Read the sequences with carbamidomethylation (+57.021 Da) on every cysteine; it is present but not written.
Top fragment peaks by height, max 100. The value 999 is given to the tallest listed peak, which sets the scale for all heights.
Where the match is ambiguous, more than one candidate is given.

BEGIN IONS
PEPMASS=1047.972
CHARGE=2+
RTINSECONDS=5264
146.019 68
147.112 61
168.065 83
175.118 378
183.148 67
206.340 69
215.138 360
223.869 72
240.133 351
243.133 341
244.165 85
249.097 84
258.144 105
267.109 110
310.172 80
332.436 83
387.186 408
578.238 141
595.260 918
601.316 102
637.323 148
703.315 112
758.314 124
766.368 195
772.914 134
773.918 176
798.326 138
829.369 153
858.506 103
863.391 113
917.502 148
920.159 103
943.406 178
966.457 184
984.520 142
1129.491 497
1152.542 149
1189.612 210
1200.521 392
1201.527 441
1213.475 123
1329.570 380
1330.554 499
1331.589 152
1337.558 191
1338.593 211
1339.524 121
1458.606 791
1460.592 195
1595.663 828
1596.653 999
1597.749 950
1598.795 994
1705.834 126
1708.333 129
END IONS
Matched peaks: 175.118 [y(1) +R], 595.260 [y(4) +PYC], 758.314 [y(5) +Y], 829.369 [y(6) +A], 943.406 [y(7) +N], 1129.491 [y(8) +W], 1200.521 [y(9) +A], 1329.570 [y(10) +E], 1458.606 [y(11) +E], 1595.663 [y(12) +H], 798.326 [y(12)²⁺], 258.144 [b(3) +GSL], 387.186 [b(4) +E], 637.323 [b(6) +IH], 766.368 [b(7) +E], 966.457 [b(9) +EA], 1152.542 [b(10) +W], 1597.749 [b(14)], 578.238 [y(4)-NH3], 240.133 [b(3)-H2O], 215.138 [int LE-CO], 243.133 [int LE], 249.097 [int HE-H2O], 267.109 [int HE], 1201.527 [y(9) iso1], 1596.653 [y(12) iso1]
Candidate: GSLEIHEEAWNAYPYCR, 0.99
Formula: C93H131N25O29S
Matched intensity: 67%
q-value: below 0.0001
Measured neutral mass: 2093.929 Da
Stretches of unproven order: G1-L3, Y15-C16

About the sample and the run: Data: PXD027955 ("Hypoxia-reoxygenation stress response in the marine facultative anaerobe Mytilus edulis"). Taxon: Mytilus edulis. Experimental condition: material: digestive gland mitochondria; extract: phosphoprotein enrichment; treatment: hypoxia-reoxygenation (10 min anoxia, 15 min reoxygenation). Digestion was done with trypsin. Acquisition was done on Q Exactive.